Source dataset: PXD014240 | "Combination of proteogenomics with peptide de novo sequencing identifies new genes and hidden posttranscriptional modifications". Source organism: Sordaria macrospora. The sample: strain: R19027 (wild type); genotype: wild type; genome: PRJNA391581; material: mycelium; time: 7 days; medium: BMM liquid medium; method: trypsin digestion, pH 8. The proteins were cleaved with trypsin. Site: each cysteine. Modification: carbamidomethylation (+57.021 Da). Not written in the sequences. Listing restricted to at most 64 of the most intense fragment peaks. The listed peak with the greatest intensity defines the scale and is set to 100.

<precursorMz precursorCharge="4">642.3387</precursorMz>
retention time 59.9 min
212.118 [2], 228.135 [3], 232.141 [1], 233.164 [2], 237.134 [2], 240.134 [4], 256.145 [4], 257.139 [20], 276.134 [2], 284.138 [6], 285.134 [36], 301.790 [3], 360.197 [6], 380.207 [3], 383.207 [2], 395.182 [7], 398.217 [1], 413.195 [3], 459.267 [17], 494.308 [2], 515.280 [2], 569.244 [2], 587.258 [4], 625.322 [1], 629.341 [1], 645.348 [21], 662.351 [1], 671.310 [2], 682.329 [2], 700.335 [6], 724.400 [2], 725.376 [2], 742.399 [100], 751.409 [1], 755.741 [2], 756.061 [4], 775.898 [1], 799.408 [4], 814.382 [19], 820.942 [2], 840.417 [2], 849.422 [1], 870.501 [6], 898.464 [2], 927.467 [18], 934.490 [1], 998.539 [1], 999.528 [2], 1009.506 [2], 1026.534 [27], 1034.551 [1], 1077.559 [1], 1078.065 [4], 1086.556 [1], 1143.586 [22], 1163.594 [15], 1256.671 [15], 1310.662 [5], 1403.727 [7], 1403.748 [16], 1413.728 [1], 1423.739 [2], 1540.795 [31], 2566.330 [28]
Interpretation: HFQSSINLVHFIGSEKPWVQGR (99%)
PTMs: none | Chemical formula: C118H176N34O31 | Theoretical neutral mass: 2565.3241 Da | Error: +0.6 ppm | Share of listed intensity explained: 89% | Bonds covered: 18 of 21 | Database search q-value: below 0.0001 | Organism: Sordaria macrospora | Precursor neutral mass: 2565.326 Da | Order taken from the database: H1-F2, G21-R22
Matched peaks: internal IN (228.14) | y(2) (232.14) | internal VH (237.13) | internal PW-CO (256.15) | a(2) (257.14) | internal FQ (276.13) | internal PW (284.14) | b(2) (285.13) | y(3) (360.20) | internal PWV (383.21) | b(3)-H2O (395.18) | internal HFI (398.22) | b(3) (413.20) | y(4) (459.27) | b(5)-H2O (569.24) | b(5) (587.26) | y(5) (645.35) | b(6)-H2O (682.33) | b(6) (700.34) | y(6)-NH3 (725.38) | y(6) (742.40) | b(14)-NH3^2 (775.90) | b(7) (814.38) | b(15)-NH3^2 (840.42) | y(7) (870.50) | b(8) (927.47) | a(9) (998.54) | y(8) (999.53) | b(9)-NH3 (1009.51) | b(9) (1026.53) | y(19)^2 (1077.56) | y(9) (1086.56) | y(10) (1143.59) | b(10) (1163.59) | y(11) (1256.67) | b(11) (1310.66) | y(12) (1403.75) | b(12) (1423.74) | y(13) (1540.80) | prec (2566.33)